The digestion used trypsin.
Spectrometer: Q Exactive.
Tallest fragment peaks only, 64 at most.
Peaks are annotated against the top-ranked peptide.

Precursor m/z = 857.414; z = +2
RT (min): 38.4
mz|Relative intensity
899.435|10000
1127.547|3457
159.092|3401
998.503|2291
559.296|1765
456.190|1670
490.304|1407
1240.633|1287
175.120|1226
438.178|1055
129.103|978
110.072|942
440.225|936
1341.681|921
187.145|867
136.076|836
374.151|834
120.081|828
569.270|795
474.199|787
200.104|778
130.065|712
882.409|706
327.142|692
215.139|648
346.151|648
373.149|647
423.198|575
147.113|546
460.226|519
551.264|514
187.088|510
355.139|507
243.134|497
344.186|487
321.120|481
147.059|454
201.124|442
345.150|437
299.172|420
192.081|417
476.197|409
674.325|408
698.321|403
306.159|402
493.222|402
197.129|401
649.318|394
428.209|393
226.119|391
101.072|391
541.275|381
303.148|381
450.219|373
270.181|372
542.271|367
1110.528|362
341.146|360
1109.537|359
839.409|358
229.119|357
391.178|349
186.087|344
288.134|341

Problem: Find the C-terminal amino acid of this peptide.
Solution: R, arginine.

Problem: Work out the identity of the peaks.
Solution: 175.12 y1 +R, 460.23 y4 +NGN, 559.30 y5 +V, 674.33 y6 +D, 899.44 y8 +PQ, 450.22 y8++, 998.50 y9 +V, 1127.55 y10 +E, 1240.63 y11 +I, 1341.68 y12 +T, 373.15 b3 +EGW, 474.20 b4 +T, 542.27 y5-NH3, 882.41 y8-NH3, 1109.54 y10-H2O, 1110.53 y10-NH3, 355.14 b3-H2O, 456.19 b4-H2O, 569.27 b5-H2O, 698.32 b6-H2O, 187.15 int(TI-CO), 197.13 int(VP), 201.12 int(EV-CO), 215.14 int(TI), 226.12 int(PQ), 229.12 int(EV), 243.13 int(IE), 288.13 int(WT), 341.15 int(PQD), 101.07 imm(Q), 159.09 imm(W)

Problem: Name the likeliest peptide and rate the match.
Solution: EGWTIEVPQDVNGNR [very strong]

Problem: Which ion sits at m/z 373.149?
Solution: m/z 373.149 is assigned as b3, that is, the first 3 residues (EGW), charge 1+.

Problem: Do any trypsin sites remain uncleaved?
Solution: Missed sites: 0.